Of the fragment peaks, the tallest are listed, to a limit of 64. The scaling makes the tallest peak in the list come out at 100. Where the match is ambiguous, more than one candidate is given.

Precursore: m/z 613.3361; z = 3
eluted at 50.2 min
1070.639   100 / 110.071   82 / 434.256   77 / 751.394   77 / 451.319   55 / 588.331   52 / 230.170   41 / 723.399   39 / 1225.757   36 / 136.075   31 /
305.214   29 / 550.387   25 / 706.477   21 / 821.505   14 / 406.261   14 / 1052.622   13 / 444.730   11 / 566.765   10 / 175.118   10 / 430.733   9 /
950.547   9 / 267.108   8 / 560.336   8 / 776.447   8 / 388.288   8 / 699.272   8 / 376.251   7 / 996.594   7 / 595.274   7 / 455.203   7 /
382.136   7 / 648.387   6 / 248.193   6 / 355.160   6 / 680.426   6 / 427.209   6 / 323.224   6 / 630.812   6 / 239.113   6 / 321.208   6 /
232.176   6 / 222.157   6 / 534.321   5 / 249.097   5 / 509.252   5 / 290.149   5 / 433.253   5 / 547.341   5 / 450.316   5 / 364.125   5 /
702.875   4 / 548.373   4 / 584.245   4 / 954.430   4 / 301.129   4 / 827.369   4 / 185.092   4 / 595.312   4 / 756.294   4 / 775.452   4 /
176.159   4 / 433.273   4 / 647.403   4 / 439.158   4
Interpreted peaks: Imm-H 110.071; Imm-Y 136.075; int HE-CO 239.113; int HE-H2O 249.097; int HE 267.108; int YH 301.129; cleaved tag 305.214; int HEN[+0.9840]-H2O 364.125; int HEN[+0.9840] 382.136; a1 406.261; b1 434.256; int HEN[+0.9840]G 439.158; b5++ 444.730; y1 451.319; int PGYH 455.203; b6++ 509.252; y2 550.387; a3 560.336; b7++ 566.765; int PGYHE 584.245; b3 588.331; b8++ 595.274; int PGYHEN[+0.9840] 699.272; y10++ 702.875; y4 706.477; a4 723.399; b4 751.394; y5 821.505; y6 950.547
Possible sequences:
  [+304.2071]-EPGYHEN[+0.9840]GVVK[+304.2071] (almost certain)
Formula: C70[13C]14H130N16[15N]4O25 | Theoretical neutral mass: 1836.9867 Da | Precursor mass error: -0.1 ppm | Observed mass: 1836.986 Da | Residues the ladder does not order: P2-G3

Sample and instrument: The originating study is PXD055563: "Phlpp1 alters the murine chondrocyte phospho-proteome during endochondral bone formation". Material from Mus musculus was analysed. Recorded for this sample: material: chondrocytes; extract: total protein (unenriched); fraction: 05. The proteins had been digested by trypsin. The instrument was Orbitrap Fusion Lumos.